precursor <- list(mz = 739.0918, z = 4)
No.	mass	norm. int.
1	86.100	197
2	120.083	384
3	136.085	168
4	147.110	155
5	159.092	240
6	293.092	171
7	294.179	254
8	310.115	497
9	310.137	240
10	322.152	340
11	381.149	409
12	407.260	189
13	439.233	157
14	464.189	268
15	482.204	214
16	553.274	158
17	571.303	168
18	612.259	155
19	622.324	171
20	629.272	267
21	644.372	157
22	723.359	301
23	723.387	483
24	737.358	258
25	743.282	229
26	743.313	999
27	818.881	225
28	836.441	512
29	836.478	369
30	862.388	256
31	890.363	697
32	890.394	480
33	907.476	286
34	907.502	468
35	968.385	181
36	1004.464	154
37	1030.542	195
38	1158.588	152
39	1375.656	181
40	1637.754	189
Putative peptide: (cam)-DHATFNFLQWYVSEQHEEEVLFK, 65% or DH(cam)ATFNFLQWYVSEQHEEEVLFK, 10% or another sequence or form, 25%
Same sequence; the site is what is uncertain.
Measured neutral mass: 2952.338 Da
Fragment annotation for the leading candidate: 147.11 y1; 294.18 y2; 407.26 y3; 1158.59 y9; 737.36 y12^2; 818.88 y13^2; 310.12 b2; 381.15 b3; 482.20 b4; 629.27 b5; 743.31 b6; 890.39 b7; 464.19 b4-18; 120.08 immonium F; 159.09 immonium W

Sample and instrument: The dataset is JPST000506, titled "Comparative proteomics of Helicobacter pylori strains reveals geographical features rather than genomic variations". Digest: trypsin.